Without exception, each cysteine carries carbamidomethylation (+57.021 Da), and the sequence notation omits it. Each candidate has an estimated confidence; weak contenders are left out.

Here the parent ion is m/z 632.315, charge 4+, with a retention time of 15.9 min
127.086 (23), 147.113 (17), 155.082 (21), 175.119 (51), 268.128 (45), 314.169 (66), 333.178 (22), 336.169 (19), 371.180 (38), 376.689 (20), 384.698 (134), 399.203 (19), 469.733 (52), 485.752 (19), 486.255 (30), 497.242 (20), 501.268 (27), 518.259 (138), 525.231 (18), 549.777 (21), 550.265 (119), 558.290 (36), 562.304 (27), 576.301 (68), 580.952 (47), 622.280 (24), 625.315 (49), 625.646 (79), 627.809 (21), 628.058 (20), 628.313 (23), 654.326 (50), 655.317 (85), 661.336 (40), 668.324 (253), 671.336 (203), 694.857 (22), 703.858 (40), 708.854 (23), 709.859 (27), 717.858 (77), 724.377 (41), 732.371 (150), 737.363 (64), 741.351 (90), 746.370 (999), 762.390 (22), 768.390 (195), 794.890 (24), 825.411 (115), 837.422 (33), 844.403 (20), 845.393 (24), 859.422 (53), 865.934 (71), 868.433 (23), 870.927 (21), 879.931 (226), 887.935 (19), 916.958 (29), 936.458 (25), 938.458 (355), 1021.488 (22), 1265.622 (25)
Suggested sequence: GPRGETGPAGRP[Oxidation]GEVGPP[Oxidation]GPP[Oxidation]GPAGEK [medium, 65%] / other [very low, 35%]
Identified fragments: b16 2+ = 746.370 | y10 = 938.458 | b14 2+ = 668.324 | b19 2+ = 879.931 | y7 = 671.336 | y8 = 768.390 | y11 2+ = 518.259 | y8 2+ = 384.698 | y9 = 825.411 | b7 = 655.317 | b15 2+ = 717.858 | b16-H2O 2+ = 737.363 | y10 2+ = 469.733 | int(GPP[Oxidation]) = 268.128 | y6 = 558.290 | y5 = 501.268 | b17 2+ = 794.890 | b15-H2O 2+ = 708.854 | a2 = 127.086 | precursor-NH3 4+ M+1 = 628.313 | y3 = 333.178 | b2 = 155.082 | b19-H2O 2+ = 870.927 | precursor-H2O 4+ = 627.809 | precursor-NH3 4+ = 628.058 | b8 2+ = 376.689 | b5 = 497.242 | y19 2+ = 887.935 | y7 2+ = 336.169 | int(P[Oxidation]GPAGE) = 525.231 | y1 = 147.113

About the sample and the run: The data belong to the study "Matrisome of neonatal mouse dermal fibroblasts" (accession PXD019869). organism=Mus musculus. Sample details: material: extracellular matrix deposited by neonatal dermal fibroblasts; genotype: Spag17 heterozygous; extract: decellularized matrix, urea solubilized, deglycosylated, Lys-C/trypsin digest. Protease used: trypsin. MS used: LTQ Orbitrap Velos.